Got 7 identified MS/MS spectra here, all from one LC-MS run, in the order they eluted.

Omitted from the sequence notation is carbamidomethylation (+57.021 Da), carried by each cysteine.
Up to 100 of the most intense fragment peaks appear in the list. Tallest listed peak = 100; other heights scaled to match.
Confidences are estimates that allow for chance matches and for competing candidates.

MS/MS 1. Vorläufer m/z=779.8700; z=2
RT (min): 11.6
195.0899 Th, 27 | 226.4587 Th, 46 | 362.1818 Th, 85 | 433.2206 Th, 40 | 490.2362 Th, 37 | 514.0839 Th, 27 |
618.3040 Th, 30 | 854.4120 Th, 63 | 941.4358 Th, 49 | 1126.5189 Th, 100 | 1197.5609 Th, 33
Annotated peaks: y8 = 854.4120 | y9 +S = 941.4358 | y11 +GQ = 1126.5189 | y12 +A = 1197.5609 | b3 +[-17.0265]-QIH = 362.1818 | b4 +A = 433.2206 | b5 +G = 490.2362 | b6 +Q = 618.3040
Interpretation: [-17.0265]-QIHAGQSPDSATHAR
Chance of being right: 90%

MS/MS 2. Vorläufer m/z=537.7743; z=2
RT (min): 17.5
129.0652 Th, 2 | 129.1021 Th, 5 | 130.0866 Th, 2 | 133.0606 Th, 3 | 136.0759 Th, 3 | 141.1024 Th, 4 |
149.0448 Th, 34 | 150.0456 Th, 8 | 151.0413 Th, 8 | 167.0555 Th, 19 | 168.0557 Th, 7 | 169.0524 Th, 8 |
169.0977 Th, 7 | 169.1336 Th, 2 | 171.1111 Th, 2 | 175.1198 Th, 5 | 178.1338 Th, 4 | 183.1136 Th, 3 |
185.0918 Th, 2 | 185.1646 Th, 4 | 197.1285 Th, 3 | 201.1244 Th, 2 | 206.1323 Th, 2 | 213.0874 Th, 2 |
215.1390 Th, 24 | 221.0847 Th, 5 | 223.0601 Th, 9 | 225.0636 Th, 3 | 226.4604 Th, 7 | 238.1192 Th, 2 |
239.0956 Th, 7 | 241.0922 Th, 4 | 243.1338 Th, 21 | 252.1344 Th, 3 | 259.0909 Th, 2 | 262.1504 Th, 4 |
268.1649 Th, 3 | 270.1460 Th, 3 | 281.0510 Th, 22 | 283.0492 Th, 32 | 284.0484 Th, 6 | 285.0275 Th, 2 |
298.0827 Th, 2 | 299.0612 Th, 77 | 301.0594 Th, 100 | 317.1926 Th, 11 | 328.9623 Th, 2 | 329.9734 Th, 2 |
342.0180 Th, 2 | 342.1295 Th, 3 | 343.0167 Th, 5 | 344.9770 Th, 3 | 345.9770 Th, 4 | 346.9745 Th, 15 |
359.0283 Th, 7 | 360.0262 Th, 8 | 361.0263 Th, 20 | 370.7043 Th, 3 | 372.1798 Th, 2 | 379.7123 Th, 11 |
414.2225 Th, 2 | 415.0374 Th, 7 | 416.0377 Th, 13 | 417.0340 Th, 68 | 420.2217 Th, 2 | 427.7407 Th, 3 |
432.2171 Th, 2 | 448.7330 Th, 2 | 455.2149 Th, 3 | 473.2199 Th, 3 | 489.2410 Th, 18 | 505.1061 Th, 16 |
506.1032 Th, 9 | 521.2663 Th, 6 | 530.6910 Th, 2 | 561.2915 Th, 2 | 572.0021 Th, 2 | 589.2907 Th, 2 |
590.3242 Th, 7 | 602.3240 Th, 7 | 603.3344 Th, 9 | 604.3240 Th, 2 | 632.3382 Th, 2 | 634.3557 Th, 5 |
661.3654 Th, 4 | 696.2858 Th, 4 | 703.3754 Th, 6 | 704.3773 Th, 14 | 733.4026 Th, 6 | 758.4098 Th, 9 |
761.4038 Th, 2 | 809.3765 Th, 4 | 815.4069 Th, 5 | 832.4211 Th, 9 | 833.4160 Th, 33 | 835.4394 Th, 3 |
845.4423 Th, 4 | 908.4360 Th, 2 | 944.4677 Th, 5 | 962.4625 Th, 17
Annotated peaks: y1 +R = 175.1198 | y3 +AA = 317.1926 | y4 +D = 432.2171 | y5 +G = 489.2410 | y6 +L = 602.3240 | y7 +T = 703.3754 | y8 +E = 832.4211 | b2 +IE = 243.1338 | b3 +E = 372.1798 | b4 +T = 473.2199 | b4-H2O = 455.2149 | a2 = 215.1390
Interpretation: IEETLGDAAR
Chance of being right: 90%

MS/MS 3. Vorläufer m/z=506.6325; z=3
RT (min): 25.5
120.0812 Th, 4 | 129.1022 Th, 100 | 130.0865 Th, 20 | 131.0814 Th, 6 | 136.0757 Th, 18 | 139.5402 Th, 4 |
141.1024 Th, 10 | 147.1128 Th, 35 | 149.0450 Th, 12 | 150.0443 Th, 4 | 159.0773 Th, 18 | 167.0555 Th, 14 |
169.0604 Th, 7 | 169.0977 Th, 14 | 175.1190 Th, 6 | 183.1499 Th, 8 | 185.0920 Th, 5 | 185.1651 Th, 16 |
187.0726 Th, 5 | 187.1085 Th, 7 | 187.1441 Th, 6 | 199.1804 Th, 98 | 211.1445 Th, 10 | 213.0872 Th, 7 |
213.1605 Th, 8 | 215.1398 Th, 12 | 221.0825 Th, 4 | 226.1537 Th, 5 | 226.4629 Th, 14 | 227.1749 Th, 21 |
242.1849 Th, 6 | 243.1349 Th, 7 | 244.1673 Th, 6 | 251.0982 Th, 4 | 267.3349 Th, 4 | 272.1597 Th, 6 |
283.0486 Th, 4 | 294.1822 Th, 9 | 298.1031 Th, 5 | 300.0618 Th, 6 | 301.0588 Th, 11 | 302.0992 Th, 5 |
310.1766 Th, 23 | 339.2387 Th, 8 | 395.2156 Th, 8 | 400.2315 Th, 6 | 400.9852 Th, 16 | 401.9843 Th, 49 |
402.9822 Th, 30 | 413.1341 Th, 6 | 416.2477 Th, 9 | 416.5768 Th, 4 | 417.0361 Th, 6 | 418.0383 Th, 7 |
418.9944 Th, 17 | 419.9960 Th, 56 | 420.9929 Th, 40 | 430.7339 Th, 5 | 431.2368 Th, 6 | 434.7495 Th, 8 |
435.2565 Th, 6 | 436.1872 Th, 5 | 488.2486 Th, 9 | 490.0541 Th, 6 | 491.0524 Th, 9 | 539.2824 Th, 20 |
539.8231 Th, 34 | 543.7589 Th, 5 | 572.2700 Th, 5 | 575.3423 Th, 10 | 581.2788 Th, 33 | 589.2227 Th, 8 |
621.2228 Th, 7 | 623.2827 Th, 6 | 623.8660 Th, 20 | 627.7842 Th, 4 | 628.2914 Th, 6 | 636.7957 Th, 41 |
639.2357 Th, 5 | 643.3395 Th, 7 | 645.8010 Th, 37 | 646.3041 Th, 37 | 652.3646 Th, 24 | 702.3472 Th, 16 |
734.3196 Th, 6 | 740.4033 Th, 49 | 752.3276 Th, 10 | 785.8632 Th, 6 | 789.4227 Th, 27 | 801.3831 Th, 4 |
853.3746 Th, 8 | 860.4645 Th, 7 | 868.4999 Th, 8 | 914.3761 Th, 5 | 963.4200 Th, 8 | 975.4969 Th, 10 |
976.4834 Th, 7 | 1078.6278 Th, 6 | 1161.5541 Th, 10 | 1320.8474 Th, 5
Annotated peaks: y1 +R = 175.1190 | y3 +PQ = 400.2315 | y6 +TAA = 643.3395 | y7 +P = 740.4033 | y8 +K = 868.4999 | y8 2+ = 434.7495 | y10 +PI = 1078.6278 | y10 2+ = 539.8231 | y11 2+ +A = 575.3423 | y12 2+ +P = 623.8660 | y12 3+ = 416.2477 | b2 +SA = 159.0773 | b3 +L = 272.1597 | a2 = 131.0814 | a3 = 244.1673
Interpretation: SALPAPIKPTAAPQR
Chance of being right: 90%

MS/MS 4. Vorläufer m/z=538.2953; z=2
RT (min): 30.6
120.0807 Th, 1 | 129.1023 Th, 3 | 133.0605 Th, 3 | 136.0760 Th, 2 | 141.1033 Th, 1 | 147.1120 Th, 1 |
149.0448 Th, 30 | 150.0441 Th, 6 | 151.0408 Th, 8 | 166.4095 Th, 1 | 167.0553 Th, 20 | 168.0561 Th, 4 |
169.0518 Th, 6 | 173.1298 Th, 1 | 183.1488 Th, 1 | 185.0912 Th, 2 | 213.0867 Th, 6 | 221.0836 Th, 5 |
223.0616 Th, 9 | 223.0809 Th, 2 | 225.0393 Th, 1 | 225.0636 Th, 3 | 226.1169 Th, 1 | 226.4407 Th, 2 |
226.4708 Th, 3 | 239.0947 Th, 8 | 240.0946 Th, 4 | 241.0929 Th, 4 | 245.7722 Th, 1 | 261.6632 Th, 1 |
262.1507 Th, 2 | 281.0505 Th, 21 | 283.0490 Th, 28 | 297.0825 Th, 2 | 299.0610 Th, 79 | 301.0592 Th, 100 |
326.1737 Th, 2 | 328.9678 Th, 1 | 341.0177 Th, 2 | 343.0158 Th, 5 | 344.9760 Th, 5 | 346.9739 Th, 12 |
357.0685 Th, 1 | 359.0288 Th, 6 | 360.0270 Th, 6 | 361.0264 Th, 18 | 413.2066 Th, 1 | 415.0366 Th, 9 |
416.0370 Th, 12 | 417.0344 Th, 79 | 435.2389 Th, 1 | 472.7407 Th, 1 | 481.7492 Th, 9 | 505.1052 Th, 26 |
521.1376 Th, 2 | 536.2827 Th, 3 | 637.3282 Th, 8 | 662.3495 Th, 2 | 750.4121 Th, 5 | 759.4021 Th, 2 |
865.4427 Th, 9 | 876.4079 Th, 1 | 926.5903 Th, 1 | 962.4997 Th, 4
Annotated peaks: y3 +YPR = 435.2389 | y4 +T = 536.2827 | y5 +T = 637.3282 | y6 +I = 750.4121 | y7 +D = 865.4427 | y8 +P = 962.4997 | y8 2+ = 481.7492 | b3 +IPD = 326.1737 | y8-H2O 2+ = 472.7407 | a2 = 183.1488 | imm Y = 136.0760
Interpretation: IPDITTYPR
Chance of being right: 90%

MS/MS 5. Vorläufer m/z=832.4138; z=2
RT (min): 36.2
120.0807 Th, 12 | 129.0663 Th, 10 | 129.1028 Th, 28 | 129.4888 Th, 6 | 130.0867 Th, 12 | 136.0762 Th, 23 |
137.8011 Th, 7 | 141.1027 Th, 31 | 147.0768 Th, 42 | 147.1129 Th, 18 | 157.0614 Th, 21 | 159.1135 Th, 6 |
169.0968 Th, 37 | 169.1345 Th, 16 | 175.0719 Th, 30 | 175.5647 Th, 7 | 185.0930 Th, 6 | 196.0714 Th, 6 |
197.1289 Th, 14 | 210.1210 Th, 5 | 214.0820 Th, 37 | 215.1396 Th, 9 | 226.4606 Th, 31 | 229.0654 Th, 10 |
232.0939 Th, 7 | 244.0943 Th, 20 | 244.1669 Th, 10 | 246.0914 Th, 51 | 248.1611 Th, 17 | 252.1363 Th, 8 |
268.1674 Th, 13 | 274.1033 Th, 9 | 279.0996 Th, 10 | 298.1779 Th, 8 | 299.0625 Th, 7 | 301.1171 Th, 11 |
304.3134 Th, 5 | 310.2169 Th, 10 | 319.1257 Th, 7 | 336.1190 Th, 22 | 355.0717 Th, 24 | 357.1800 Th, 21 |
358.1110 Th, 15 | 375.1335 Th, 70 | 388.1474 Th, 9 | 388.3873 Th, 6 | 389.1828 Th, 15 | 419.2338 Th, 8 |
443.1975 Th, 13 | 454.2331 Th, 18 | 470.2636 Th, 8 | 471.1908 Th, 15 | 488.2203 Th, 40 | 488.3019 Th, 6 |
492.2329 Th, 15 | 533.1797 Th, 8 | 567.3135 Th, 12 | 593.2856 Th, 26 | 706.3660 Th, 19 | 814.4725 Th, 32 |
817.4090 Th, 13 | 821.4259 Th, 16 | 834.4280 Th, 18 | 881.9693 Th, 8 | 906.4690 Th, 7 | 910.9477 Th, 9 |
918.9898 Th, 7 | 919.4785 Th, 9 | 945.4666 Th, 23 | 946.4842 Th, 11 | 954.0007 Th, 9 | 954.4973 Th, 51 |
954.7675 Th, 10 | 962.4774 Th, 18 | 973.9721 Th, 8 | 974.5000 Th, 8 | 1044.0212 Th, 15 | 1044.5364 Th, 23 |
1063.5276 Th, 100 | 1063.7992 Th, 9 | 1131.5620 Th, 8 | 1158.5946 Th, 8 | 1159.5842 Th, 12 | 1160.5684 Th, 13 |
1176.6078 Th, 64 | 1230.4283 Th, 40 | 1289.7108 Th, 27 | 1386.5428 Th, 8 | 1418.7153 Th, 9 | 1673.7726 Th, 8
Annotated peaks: y1 +K = 147.1129 | y2 +T = 248.1611 | y4 +DE = 492.2329 | y5 +T = 593.2856 | y6 +L = 706.3660 | y7 +Q = 834.4280 | y8 +Q = 962.4774 | y9 +T = 1063.5276 | y10 +L = 1176.6078 | y11 +L = 1289.7108 | y12 +E = 1418.7153 | b2 +MN = 246.0914 | b3 +E = 375.1335 | b4 +L = 488.2203 | y1-H2O = 129.1028 | y1-NH3 = 130.0867 | y7-NH3 = 817.4090 | y8-NH3 = 945.4666 | y10-H2O = 1158.5946 | y10-NH3 = 1159.5842 | b2-NH3 = 229.0654 | b3-NH3 = 358.1110 | b4-NH3 = 471.1908 | internal-NEL = 357.1800 | internal-NELL = 470.2636
Interpretation: MNELLTQQLTDETK
Chance of being right: 99%

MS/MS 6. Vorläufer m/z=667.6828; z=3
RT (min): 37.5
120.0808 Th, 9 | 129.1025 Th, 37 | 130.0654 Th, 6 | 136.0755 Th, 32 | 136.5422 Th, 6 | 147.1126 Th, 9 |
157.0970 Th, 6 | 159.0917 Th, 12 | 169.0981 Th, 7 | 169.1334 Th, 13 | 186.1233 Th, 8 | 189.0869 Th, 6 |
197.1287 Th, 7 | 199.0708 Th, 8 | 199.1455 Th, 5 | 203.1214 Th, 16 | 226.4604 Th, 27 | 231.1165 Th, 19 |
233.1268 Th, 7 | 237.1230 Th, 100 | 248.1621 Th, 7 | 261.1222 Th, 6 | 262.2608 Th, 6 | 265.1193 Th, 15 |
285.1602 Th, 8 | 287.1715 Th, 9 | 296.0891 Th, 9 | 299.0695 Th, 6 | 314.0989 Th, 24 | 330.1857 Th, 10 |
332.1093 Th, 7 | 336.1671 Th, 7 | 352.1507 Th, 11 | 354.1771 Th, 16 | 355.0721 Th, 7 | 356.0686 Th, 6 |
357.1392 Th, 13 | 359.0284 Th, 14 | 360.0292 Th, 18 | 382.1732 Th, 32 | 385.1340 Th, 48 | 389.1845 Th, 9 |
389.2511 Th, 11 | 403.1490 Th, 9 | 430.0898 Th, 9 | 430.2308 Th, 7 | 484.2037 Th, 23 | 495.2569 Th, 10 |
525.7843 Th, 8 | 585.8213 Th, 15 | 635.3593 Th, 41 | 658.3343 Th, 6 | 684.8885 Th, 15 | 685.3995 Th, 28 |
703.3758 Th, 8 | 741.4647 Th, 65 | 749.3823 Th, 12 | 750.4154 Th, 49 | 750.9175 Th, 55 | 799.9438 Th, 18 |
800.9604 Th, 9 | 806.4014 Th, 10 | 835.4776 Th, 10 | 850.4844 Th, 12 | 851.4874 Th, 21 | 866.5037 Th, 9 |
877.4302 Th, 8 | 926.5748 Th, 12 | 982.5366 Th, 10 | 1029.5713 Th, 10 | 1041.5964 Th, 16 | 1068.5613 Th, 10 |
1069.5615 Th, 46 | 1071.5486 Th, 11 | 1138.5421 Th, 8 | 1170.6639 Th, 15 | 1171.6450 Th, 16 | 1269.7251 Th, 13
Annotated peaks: y3 +LTR = 389.2511 | y7 = 741.4647 | y9 +GK = 926.5748 | y10 +D = 1041.5964 | y11 +E = 1170.6639 | y11 2+ = 585.8213 | y12 +V = 1269.7251 | y12 2+ = 635.3593 | y13 2+ +V = 684.8885 | y14 2+ +M = 750.4154 | y15 2+ +V = 799.9438 | y16 2+ +A = 835.4776 | b3 +ESD = 332.1093 | b4 +A = 403.1490 | y3-H2O 2+ = 186.1233 | b2-H2O = 199.0708 | b3-H2O = 314.0989 | b4-H2O = 385.1340 | b5-H2O = 484.2037 | a2 = 189.0869 | internal-VMV = 330.1857 | y14 2+ M+1 = 750.9175
Interpretation: ESDAVMVVEDGKPVGVLTR
Chance of being right: 99%

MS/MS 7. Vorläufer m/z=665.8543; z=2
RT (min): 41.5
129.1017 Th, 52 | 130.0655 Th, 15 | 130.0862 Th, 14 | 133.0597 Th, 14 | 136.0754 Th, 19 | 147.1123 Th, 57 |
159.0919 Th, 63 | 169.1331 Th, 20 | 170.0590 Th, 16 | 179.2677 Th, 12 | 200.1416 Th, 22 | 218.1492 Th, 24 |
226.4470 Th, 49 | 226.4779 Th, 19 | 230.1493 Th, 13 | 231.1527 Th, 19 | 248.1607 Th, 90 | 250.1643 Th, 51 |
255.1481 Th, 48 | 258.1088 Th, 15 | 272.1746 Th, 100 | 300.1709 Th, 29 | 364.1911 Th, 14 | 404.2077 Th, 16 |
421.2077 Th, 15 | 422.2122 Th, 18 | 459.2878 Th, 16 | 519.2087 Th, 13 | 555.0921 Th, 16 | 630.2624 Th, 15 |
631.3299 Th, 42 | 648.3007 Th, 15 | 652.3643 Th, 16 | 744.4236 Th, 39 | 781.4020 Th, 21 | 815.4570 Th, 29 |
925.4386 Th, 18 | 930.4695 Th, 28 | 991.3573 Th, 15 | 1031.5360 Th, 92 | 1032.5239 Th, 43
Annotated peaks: y1 +K = 147.1123 | y2 +A = 218.1492 | y5 +AAV = 459.2878 | y7 +GD = 631.3299 | y8 +L = 744.4236 | y9 +A = 815.4570 | y11 +TD = 1031.5360 | b2 +WL = 300.1709 | y1-H2O = 129.1017 | y1-NH3 = 130.0862 | b9-H2O = 925.4386 | a2 = 272.1746 | internal-DAA = 258.1088 | imm W = 159.0919
Interpretation: WLTDALGDAAVAK
Chance of being right: 99%

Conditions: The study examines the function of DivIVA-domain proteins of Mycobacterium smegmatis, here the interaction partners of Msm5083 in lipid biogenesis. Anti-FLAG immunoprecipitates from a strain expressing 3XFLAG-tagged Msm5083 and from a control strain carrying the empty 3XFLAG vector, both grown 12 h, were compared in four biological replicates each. FLAG immunoprecipitation from cell lysates; reduction with TCEP, alkylation with iodoacetamide, trypsin digestion 16 h at 37 °C, C18 cleanup; LC-MS/MS on Orbitrap, Proteome Discoverer results. Experimental condition: organism: Mycobacterium smegmatis; material: cell lysate immunoprecipitate; treatment: anti-FLAG pull-down; time: 12 h growth. Digestion: trypsin. For these measurements the instrument was orbitrap and fragmentation was done by HCD.